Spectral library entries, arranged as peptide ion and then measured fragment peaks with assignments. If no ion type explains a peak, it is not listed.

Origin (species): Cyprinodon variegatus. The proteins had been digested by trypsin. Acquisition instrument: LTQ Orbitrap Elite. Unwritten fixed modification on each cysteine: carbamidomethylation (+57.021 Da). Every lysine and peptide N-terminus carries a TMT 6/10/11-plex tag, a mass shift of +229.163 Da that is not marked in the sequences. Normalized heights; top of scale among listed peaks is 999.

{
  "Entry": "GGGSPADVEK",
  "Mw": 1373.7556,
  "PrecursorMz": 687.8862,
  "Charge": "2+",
  "peakList": [[230.170, 999, "tag ion"], [259.197, 44, "a1"], [287.192, 77, "b1"], [316.219, 29, "a2"], [344.214, 65, "b2"], [373.240, 38, "a3"], [376.275, 303, "y1"], [401.235, 118, "b3"], [460.272, 237, "a4"], [470.256, 34, "b4-H2O"], [488.266, 284, "b4"], [505.319, 106, "y2"], [604.386, 288, "y3"], [628.360, 61, "a6"], [656.352, 69, "b6"], [719.410, 79, "y4"], [753.374, 22, "b7-H2O"], [771.384, 649, "b7"], [790.447, 47, "y5"], [870.449, 64, "b8"], [887.501, 183, "y6"], [971.499, 43, "a9"], [999.489, 55, "b9"], [1031.553, 21, "y8"], [1088.574, 29, "y9"]]
}
Reliability: 99%

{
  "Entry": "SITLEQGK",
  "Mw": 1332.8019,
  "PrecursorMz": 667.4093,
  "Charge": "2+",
  "peakList": [[230.170, 999, "tag ion"], [289.207, 208, "a1"], [317.202, 565, "b1"], [376.276, 140, "y1"], [402.291, 215, "a2"], [412.276, 37, "b2-H2O"], [430.286, 289, "b2"], [433.297, 286, "y2"], [503.339, 77, "a3"], [513.322, 66, "b3-H2O"], [531.334, 442, "b3"], [544.329, 71, "y3-NH3"], [561.356, 224, "y3"], [616.422, 81, "a4"], [626.409, 37, "b4-H2O"], [644.418, 217, "b4"], [672.391, 32, "y4-H2O"], [690.399, 228, "y4"], [745.466, 98, "a5"], [773.461, 302, "b5"], [803.481, 126, "y5"], [873.522, 56, "a6"], [901.520, 115, "b6"], [904.531, 196, "y6"], [958.539, 57, "b7"], [1017.612, 68, "y7"], [1333.806, 560, "precursor"]]
}
Reliability: 99%

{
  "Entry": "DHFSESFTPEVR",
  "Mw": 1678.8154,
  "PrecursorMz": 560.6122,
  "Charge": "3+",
  "peakList": [[102.055, 45, "immonium E"], [110.071, 187, "immonium H"], [120.081, 848, "immonium F"], [158.092, 53, "y1-NH3"], [175.119, 229, "y1"], [199.108, 75, "internal-TP"], [217.082, 46, "internal-SE"], [227.103, 142, "internal-PE"], [230.170, 429, "tag ion"], [250.646, 37, "y4^2"], [257.161, 65, "y2-NH3"], [274.188, 224, "y2"], [345.197, 421, "b1"], [423.203, 37, "b5^2"], [454.261, 625, "a2"], [457.714, 61, "b6-H2O^2"], [482.256, 999, "b2"], [500.283, 288, "y4"], [601.330, 245, "y5"], [629.325, 182, "b3"], [698.346, 248, "b4-H2O"], [716.358, 197, "b4"], [748.398, 93, "y6"], [827.389, 69, "b5-H2O"], [835.429, 120, "y7"], [932.433, 65, "b6"]]
}
Reliability: 99%